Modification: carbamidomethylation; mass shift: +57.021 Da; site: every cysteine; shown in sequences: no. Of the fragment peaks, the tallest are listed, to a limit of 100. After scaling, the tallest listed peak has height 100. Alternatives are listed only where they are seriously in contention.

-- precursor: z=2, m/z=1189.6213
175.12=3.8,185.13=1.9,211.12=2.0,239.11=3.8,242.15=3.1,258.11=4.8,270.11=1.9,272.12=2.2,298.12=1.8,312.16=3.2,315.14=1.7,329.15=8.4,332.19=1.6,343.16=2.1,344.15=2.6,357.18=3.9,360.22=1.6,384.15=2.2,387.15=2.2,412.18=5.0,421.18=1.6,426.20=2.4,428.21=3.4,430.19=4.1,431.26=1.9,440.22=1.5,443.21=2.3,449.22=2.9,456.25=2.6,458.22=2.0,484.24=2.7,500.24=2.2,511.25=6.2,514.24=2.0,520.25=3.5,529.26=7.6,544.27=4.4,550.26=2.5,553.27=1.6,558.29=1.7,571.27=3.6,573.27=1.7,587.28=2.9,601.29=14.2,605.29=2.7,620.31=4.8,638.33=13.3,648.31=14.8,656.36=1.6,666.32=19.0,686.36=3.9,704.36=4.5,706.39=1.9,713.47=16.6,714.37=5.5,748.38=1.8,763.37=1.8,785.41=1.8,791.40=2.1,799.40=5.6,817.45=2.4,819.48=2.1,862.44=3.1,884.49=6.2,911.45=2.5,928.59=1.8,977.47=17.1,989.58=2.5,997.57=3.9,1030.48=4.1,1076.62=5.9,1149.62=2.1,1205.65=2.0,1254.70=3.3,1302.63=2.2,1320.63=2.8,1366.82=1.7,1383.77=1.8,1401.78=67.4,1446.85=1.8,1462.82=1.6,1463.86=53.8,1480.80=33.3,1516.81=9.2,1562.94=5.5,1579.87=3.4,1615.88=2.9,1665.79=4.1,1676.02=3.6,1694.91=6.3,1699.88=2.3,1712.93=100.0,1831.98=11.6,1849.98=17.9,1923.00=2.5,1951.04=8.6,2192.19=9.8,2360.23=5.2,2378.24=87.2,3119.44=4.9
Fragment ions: 175.12 [y1]; 713.47 [y7]; 1076.62 [y10]; 1205.65 [y11]; 1401.78 [y13]; 1516.81 [y14]; 1615.88 [y15]; 1712.93 [y16]; 1849.98 [y17]; 1951.04 [y18]; 2192.19 [y21]; 258.11 [b3]; 329.15 [b4]; 529.26 [b6]; 666.32 [b7]; 763.37 [b8]; 862.44 [b9]; 977.47 [b10]; 1302.63 [b13]; 1665.79 [b16]; 1383.77 [y13-H2O]; 1694.91 [y16-H2O]; 1831.98 [y17-H2O]; 511.25 [b6-H2O]; 648.31 [b7-H2O]; 638.33 [a7]; 2378.24 [precursor]; 239.11 [internal TH]; 242.15 [internal AAV]; 312.16 [internal PVD]; 357.18 [internal DAAV]; 449.22 [internal HPVD]
Peptide call: ADAAVTHPVDPVEFTDALAGLLR (confidence 0.99)
Modifications: none
Monoisotopic mass: 2377.2278 Da
Error: +0.1 ppm
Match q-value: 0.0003
From protein: Response regulatory protein (SRIMR7_30270, A0ABY3Z808)
Species: Streptomyces rimosus

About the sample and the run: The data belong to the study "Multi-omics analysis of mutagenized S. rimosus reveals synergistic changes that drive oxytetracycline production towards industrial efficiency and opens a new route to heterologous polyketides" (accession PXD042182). Sampled organism(s): Streptomyces rimosus subsp. rimosus. Glass-bead lysis in ammonium bicarbonate, trifluoroethanol, DTT/iodoacetamide, trypsin digestion, SepPak cleanup; nanoLC C18 67 min gradient on Q Exactive Plus, data-dependent top 10 HCD; MaxQuant label-free quantification. The sample: material: cells. Protease: trypsin. Fragment peaks have been charge-reduced to 1+ wherever their charge could be determined.